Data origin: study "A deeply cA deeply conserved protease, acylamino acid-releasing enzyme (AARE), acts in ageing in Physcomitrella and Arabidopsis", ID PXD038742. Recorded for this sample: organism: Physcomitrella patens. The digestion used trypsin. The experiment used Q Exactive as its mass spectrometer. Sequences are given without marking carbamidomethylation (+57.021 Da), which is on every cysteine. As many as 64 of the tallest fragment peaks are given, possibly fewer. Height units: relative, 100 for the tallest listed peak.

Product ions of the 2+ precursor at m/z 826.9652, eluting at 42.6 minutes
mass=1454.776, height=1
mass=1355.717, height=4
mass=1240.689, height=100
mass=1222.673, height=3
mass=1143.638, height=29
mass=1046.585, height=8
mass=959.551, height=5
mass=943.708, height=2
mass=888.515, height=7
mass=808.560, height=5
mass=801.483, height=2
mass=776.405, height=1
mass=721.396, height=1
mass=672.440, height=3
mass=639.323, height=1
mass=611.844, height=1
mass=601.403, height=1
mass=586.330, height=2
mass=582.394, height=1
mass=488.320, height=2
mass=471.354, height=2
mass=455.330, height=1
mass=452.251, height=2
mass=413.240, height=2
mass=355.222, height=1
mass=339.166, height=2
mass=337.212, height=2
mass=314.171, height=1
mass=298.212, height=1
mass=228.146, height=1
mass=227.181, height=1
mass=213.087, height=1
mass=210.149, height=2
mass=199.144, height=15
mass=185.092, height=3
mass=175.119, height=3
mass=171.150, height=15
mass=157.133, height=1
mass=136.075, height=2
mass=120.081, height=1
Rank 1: VVVDPPSASEAISILR
Certainty: near certain, 99%
Elemental formula: C73H125N19O24 | Precursor error: +0.8 ppm | Explained intensity: 86% | Precursor neutral mass: 1651.916 Da | Order not shown by the fragments: S13-L15
Peak labels:
a2: 171.150
y1: 175.119
internal PS: 185.092
b2: 199.144
internal DP: 213.087
b3: 298.212
internal VVD: 314.171
b4: 413.240
y4: 488.320
y5: 601.403
y12-H2O^2+: 611.844
y6: 672.440
y7: 801.483
y8: 888.515
y9: 959.551
y10: 1046.585
y11: 1143.638
y12-H2O: 1222.673
y12: 1240.689
y13: 1355.717
y14: 1454.776